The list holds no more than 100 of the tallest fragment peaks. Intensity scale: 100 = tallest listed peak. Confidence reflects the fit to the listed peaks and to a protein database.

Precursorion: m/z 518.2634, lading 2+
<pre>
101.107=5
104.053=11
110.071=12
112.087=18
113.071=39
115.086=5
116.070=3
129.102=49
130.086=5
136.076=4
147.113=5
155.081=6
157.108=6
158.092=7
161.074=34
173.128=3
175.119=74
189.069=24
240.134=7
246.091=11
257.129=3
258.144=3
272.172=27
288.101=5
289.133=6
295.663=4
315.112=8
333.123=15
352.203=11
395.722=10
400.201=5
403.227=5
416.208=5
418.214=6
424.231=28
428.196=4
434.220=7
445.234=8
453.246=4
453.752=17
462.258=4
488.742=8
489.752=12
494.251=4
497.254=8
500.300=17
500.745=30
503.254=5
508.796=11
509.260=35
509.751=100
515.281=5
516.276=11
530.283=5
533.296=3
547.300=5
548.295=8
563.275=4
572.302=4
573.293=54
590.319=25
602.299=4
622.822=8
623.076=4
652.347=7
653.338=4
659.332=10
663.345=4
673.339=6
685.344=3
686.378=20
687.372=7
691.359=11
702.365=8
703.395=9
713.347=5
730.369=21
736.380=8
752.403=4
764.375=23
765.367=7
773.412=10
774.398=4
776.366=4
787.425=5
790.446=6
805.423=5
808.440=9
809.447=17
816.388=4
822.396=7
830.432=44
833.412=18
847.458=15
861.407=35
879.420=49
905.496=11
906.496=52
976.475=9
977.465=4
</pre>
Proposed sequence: GMGSLGAMRR [0.95]
Mods: none; Molecular formula: C40H74N16O12S2; Monoisotopic mass: 1034.5114 Da; Precursor mass error: +0.9 ppm; Intensity explained: 50%; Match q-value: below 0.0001; Source protein: Inosine-5'-monophosphate dehydrogenase (guaB, B2UQ38); Species: Akkermansia muciniphila; Observed mass: 1034.512 Da; Residues the ladder does not order: M8-R9
Assigned peaks:
ion	m/z
imm M	104.05
imm R-NH3	112.09
y1-H2O	157.11
y1-NH3	158.09
a2	161.07
y1	175.12
b2	189.07
internal GSL-H2O	240.13
b3	246.09
internal GSL	258.14
y5++	295.66
b4-H2O	315.11
b4	333.12
y6++	352.20
y7++	395.72
internal GAMR	416.21
y8++	424.23
b5-H2O	428.20
y3-NH3	445.23
y3	462.26
y9++	489.75
parent-H2O++	509.26
parent-NH3++	509.75
y4-NH3	516.28
y4	533.30
y5-NH3	573.29
y5	590.32
y6-NH3	686.38
y7-NH3	773.41
y8-NH3	830.43
a9	833.41
y8	847.46
b9	861.41

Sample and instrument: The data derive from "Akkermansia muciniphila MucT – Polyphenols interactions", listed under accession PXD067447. The sample originates from Akkermansia muciniphila ATCC BAA-835. Recorded for this sample: strain: MucT (ATCC BAA-835); material: cells; medium: basal medium; treatment: vehicle control; time: 21 h. The digesting enzyme was trypsin. Data were collected with HCD fragmentation on Orbitrap Exploris 480.